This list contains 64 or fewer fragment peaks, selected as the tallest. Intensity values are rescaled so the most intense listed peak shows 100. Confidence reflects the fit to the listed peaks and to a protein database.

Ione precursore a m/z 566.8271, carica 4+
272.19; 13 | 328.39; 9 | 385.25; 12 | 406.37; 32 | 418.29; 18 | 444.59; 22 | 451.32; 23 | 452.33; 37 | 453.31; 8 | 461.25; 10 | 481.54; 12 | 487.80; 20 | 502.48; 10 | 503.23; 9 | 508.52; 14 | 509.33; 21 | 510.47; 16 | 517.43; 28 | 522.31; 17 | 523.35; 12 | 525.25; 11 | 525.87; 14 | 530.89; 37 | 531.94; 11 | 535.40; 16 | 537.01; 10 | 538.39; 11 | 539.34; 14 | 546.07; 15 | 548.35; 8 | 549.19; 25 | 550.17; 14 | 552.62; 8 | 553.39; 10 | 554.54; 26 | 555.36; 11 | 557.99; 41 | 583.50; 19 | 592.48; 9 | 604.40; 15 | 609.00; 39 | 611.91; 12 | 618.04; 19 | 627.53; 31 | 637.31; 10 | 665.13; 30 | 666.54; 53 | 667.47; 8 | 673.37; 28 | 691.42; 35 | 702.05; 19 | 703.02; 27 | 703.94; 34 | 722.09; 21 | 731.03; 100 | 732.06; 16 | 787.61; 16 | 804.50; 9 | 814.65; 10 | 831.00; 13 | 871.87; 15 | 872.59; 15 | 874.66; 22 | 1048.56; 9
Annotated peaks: {"272.19": "y2 +PR", "385.25": "y3 +I", "522.31": "y4 +H", "637.31": "y5 +D", "609.00": "y7++ +FK[TMTpro]", "406.37": "y7+++", "666.54": "y8++ +D", "731.03": "y9++ +E", "787.61": "y10++ +I", "831.00": "y11++ +S", "874.66": "y12++ +S", "418.29": "b1 +[TMTpro]-L", "517.43": "b2 +V", "604.40": "b3 +S", "691.42": "b4 +S", "804.50": "b5 +I", "1048.56": "b7 +ED", "814.65": "b9++ +FK[TMTpro]", "627.53": "b11+++ +DH", "665.13": "b12+++ +I", "673.37": "b4-H2O"}
What it could be:
* [TMTpro]-LVSSIEDFK[TMTpro]DHIPR, probability 99%
Mods: a TMTpro tag on the N-terminus and a TMTpro tag on K9
Intensity explained: 43%
Cleavages seen: 11 of 13
Measured neutral mass: 2263.279 Da

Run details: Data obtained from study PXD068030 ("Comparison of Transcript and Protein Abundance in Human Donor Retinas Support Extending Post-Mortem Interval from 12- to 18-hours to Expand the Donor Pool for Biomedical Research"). The sample under study is from Homo sapiens. The enzyme used for digestion was trypsin. The instrument was Orbitrap Eclipse, and the fragmentation method was CID. MS2 resolution: low (0.5 m/z tolerance).